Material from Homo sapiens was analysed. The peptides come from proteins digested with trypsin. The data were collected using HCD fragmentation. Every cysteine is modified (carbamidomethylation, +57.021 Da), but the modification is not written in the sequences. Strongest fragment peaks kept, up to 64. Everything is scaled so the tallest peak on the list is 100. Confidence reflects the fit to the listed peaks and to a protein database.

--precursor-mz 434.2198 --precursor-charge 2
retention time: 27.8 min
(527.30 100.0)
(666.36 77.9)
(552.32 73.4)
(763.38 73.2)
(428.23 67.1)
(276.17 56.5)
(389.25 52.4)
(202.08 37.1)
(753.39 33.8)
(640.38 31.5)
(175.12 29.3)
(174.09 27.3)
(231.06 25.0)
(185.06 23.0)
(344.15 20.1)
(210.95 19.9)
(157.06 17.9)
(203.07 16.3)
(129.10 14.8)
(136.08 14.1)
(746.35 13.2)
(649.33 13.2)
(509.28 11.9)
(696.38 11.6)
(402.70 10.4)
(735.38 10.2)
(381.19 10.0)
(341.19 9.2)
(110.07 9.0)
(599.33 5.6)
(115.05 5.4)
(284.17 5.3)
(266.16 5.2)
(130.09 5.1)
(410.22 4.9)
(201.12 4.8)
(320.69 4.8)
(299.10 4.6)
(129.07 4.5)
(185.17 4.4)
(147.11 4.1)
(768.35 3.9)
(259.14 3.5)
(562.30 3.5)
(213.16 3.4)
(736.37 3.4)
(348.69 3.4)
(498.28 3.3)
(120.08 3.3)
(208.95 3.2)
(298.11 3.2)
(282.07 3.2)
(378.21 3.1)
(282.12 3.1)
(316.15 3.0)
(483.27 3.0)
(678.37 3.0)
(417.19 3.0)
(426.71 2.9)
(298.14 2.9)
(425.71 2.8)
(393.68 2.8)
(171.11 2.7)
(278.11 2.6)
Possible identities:
#1 NSNYLTR [confident]
Chemical formula: C36H58N12O13; Calculated mass: 866.4246 Da; Intensity explained: 45%; Protein match: Phospholipase B1, membrane-associated (PLB1, Q6P1J6); Position in protein: 346-352; Measured neutral mass: 866.425 Da; Stretches of unproven order: none
Matched peaks: Imm-Y 136.08, a2 174.09, y1 175.12, b2-NH3 185.06, b2 202.08, y2-NH3 259.14, y2 276.17, int NY 278.11, b3-H2O 298.11, b3-NH3 299.10, int YLT 378.21, y3 389.25, prec-NH3 2+ 425.71, y4 552.32, y5-NH3 649.33, y5 666.36, y6-H2O 735.38, y6-NH3 736.37, y6 753.39